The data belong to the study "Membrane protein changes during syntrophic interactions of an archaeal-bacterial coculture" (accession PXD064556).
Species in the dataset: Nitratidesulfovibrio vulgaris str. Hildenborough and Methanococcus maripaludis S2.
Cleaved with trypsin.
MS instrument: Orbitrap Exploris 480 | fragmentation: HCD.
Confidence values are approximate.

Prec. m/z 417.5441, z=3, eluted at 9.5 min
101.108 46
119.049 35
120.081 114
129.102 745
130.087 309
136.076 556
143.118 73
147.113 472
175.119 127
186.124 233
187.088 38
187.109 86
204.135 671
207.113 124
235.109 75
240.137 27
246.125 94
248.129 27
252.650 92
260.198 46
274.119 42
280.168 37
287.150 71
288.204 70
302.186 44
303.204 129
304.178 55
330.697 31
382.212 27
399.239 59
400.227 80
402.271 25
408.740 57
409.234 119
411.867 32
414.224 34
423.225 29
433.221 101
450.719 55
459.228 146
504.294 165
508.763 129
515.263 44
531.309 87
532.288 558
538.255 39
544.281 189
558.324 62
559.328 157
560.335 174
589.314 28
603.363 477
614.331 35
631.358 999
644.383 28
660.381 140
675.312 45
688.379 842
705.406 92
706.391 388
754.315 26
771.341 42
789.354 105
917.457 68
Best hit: YAVKNHDFEK (confident, 99%)
Modifications: none
Monoisotopic mass: 1249.6091 Da
Precursor error: +1.1 ppm
Share of listed intensity explained: 33%
Taxon: Methanococcus maripaludis
Neutral mass: 1249.610 Da
Residues the ladder does not order: F8-E9
Fragment matches: 101.108: imm K; 120.081: imm F; 129.102: y1-H2O+; 130.087: y1-NH3+; 136.076: imm Y; 147.113: y1+; 207.113: a2+; 235.109: b2+; 411.867: precursor-NH3+++; 423.225: y3+; 450.719: y7-NH3++; 459.228: y7++; 508.763: y8++; 538.255: y4+; 544.281: y9++; 675.312: y5+; 771.341: y6-H2O+; 789.354: y6+; 917.457: y7+